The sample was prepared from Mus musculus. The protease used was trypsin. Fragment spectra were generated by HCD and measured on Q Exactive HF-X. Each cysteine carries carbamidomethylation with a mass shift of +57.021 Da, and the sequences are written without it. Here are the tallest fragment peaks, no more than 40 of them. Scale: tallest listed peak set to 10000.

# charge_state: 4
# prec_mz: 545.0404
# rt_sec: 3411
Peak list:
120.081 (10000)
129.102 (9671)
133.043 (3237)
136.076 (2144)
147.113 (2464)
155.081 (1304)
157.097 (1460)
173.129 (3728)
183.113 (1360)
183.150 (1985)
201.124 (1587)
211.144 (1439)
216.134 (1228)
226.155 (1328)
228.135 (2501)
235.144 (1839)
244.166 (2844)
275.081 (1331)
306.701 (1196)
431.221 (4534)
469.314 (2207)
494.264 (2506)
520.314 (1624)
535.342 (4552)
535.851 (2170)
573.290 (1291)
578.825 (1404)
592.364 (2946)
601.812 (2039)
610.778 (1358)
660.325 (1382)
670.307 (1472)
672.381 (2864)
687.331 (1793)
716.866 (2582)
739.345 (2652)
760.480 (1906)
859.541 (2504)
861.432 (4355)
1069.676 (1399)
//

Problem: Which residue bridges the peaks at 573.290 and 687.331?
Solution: Subtraction gives 114.041, which matches the residue mass of asparagine (N) (114.043).

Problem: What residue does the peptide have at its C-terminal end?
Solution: Lysine, K.

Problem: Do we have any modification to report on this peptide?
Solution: No modifications to list.

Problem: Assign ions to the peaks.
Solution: {"y1": 147.113, "y2": 244.166, "y4": 469.314, "y6": 760.480, "y7": 859.541, "y9": 1069.676, "y9++": 535.342, "y10++": 592.364, "y11++": 672.381, "b2": 216.134, "b5": 573.290, "b6": 687.331, "y1-H2O": 129.102, "y2-H2O": 226.155, "b6-NH3": 670.307, "int. PI-CO": 183.150, "int. PI": 211.144, "int. CN": 275.081, "imm. F": 120.081, "imm. C(cam)": 133.043, "imm. Y": 136.076}

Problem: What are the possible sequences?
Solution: SKELDNFCNPIVYKPKPK
Certainty: confident

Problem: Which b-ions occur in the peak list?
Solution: b2, b5 and b6.

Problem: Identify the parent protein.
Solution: Heat shock 70 kDa protein 4L (Hspa4l, P48722), residues 775 to 792.

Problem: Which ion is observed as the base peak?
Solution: That peak, m/z 120.081, is imm. F: the immonium ion of phenylalanine.

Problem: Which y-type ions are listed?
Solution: y1, y2, y4, y6, y7, y9, y10 and y11.